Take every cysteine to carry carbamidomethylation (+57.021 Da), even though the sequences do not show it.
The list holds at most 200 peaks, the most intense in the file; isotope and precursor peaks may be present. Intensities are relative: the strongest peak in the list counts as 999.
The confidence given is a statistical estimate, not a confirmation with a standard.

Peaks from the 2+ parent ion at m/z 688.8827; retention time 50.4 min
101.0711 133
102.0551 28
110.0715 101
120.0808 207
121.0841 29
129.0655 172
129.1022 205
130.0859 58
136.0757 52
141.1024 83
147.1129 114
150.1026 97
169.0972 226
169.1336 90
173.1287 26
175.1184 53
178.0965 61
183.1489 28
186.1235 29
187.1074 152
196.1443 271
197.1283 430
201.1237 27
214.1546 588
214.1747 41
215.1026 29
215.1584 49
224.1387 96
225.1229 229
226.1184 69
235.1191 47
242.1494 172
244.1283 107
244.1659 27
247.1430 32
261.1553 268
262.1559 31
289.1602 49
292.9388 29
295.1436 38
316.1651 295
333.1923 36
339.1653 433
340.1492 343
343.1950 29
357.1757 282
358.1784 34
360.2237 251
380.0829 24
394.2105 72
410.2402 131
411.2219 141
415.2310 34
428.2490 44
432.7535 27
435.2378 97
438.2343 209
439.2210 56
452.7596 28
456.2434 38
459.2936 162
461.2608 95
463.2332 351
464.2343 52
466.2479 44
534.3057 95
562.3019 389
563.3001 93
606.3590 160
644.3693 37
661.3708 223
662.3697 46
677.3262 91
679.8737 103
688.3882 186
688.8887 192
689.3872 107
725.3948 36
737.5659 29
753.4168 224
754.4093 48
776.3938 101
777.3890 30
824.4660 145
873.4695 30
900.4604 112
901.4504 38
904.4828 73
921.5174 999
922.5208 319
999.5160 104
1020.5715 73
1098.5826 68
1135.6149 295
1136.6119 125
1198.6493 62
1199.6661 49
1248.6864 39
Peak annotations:
y1 +K	147.1129
y2 +N	261.1553
y3 +V	360.2237
y4 +V	459.2936
y5 +F	606.3590
y7 +AF	824.4660
y8 +P	921.5174
y8^2	461.2608
y10 +DV	1135.6149
y11 +I	1248.6864
b2 +QI	242.1494
b3 +D	357.1757
b4 +V	456.2434
y1-H2O	129.1022
y1-NH3	130.0859
y2-NH3	244.1283
y3-NH3	343.1950
y8-NH3	904.4828
b2-H2O	224.1387
b2-NH3	225.1229
b3-H2O	339.1653
b3-NH3	340.1492
b4-H2O	438.2343
b4-NH3	439.2210
b8-H2O	900.4604
b8-NH3	901.4504
b9-H2O	999.5160
b10-H2O	1098.5826
a1	101.0711
a2	214.1546
a4	428.2490
precursor-H2O^2	679.8737
internal-PA-CO	141.1024
internal-PA	169.0972
internal-VP-CO	169.1336
internal-DV-CO	187.1074
internal-VP	197.1283
internal-DV	215.1026
internal-FV	247.1430
internal-FF	295.1436
internal-PAF	316.1651
internal-FFV	394.2105
internal-VPAF	415.2310
internal-PAFF	463.2332
internal-PAFFV	562.3019
internal-PAFFVV	661.3708
immonium F	120.0808
immonium F+i	121.0841
a2+i	215.1584
y2+i	262.1559
b3+i	358.1784
internal-PAFF+i	464.2343
internal-PAFFV+i	563.3001
internal-PAFFVV+i	662.3697
y8+i	922.5208
y10+i	1136.6119
Best candidate: QIDVPAFFVVNK, probability 99%
Modifications: none
Chemical formula: C66H101N15O17
Precursor error: +0.6 ppm
Bonds covered: 10 of 11
Measured neutral mass: 1375.751 Da

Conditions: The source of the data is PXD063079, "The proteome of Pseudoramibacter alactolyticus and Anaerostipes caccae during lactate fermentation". The study's record names Anaerostipes caccae and Pseudoramibacter alactolyticus. The sample: material: cells; time: mid-exponential phase. Cleaved with trypsin. Acquisition: HCD on Q Exactive.